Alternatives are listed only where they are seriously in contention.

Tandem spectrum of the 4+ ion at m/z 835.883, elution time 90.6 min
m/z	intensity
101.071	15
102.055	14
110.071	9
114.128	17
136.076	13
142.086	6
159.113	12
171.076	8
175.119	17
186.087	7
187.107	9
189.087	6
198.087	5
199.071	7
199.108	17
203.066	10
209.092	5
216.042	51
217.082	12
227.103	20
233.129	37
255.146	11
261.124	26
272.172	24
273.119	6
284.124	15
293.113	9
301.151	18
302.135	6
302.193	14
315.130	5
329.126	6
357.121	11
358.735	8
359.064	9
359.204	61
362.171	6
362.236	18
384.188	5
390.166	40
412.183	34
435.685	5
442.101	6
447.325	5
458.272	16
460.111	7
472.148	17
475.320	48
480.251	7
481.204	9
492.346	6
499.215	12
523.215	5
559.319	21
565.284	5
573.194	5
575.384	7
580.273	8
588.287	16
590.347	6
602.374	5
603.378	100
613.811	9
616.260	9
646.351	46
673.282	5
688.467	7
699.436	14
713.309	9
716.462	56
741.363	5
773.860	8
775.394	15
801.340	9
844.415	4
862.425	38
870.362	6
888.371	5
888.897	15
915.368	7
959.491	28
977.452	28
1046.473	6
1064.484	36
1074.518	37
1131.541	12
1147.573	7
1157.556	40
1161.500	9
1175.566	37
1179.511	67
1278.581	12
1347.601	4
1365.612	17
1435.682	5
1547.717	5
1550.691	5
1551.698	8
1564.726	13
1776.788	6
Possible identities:
#1 [TMTpro]-GIQLY[Phospho]DTPYEPEGQSVDSDSESTVSPR: 99%
PTMs: a TMTpro tag on the N-terminus and phosphorylation on Y5; Theoretical neutral mass: 3339.4992 Da; Matched intensity: 86%; Cleavages seen: 23 of 26; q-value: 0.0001; Taxon: Homo sapiens; Measured neutral mass: 3339.503 Da; Order not shown by the fragments: P8-Y9, P11-E12, G13-Q14
Ion assignments: 101.071 Q immonium; 102.055 E immonium; 136.076 Y immonium; 159.113 int(SV-CO); 171.076 int(ST-H2O); 175.119 y1; 186.087 int(GQ); 187.107 int(SV); 189.087 int(ST); 199.071 int(DT-H2O); 199.108 int(TP); 203.066 int(DS); 209.092 int(EP-H2O); 216.042 Y(ph) immonium; 217.082 int(DT); 227.103 int(EP); 233.129 int(PY-CO); 255.146 y2-NH3; 261.124 int(PY); 272.172 y2; 273.119 int(GQS); 284.124 int(PEG); 293.113 int(YE); 302.135 int(SVD); 315.130 int(EGQ); 329.126 int(LY[Phospho]-CO); 357.121 int(LY[Phospho]); 359.064 int(Y[Phospho]D); 359.204 y3; 362.171 int(TPY); 362.236 b1; 390.166 int(PYE); 412.183 int(PEGQ); 442.101 int(Y[Phospho]DT-H2O); 447.325 a2; 458.272 y4; 460.111 int(Y[Phospho]DT); 472.148 int(LY[Phospho]D); 475.320 b2; 499.215 int(PEGQS); 559.319 y5; 573.194 int(LY[Phospho]DT); 575.384 a3; 603.378 b3; 616.260 int(PYEPE); 646.351 y6; 673.282 int(PYEPEG); 688.467 a4; 699.436 b4-NH3; 716.462 b4; 775.394 y7; 844.415 y8-H2O; 862.425 y8; 888.897 y17++; 959.491 b5; 977.452 y9; 1046.473 y10-H2O; 1064.484 y10; 1074.518 b6; 1147.573 a7; 1157.556 b7-H2O; 1161.500 y11-H2O; 1175.566 b7; 1179.511 y11; 1278.581 y12; 1347.601 y13-H2O; 1365.612 y13; 1435.682 b9; 1550.691 y15; 1551.698 y15 M+1; 1564.726 b10; 1776.788 y17

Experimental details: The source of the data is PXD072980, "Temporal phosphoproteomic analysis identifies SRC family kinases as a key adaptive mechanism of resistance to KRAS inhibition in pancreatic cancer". The biological material was derived from Homo sapiens. Sample details: strain: Panc 04.03; material: pancreatic cancer cells. Protein cleavage by trypsin. The measurements used Orbitrap Exploris 480 as the mass spectrometer and HCD for fragmentation.